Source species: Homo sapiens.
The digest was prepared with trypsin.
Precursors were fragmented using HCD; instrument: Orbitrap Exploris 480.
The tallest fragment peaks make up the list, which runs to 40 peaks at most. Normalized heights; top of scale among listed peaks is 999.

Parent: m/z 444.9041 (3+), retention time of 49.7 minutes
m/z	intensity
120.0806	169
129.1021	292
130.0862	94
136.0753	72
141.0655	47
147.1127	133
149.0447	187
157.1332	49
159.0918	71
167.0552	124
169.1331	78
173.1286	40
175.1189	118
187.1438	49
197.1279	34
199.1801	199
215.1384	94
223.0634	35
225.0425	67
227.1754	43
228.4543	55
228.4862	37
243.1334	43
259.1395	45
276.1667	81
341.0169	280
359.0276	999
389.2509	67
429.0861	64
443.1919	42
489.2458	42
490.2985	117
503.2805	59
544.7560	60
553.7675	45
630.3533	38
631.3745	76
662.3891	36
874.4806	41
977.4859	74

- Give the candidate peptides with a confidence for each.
  LIECGWKDQLK
P(correct): 0.99
Also possible: none found

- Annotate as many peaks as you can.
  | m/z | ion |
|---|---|
| 129.1021 | y1-18 |
| 130.0862 | y1-17 |
| 147.1127 | y1 |
| 159.0918 | immonium W |
| 199.1801 | a2 |
| 227.1754 | b2 |
| 489.2458 | y8^2 |
| 503.2805 | y4 |
| 544.7560 | y9-18^2 |
| 553.7675 | y9^2 |
| 631.3745 | y5 |
| 874.4806 | y7 |
| 977.4859 | y8 |

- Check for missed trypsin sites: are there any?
  1 left uncut: after K7.

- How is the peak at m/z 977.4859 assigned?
  m/z 977.4859 = y8; the last 8 residues (CGWKDQLK), charge 1+.

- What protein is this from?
  Transcription and mRNA export factor ENY2 (ENY2, Q9NPA8), residues 37 to 47.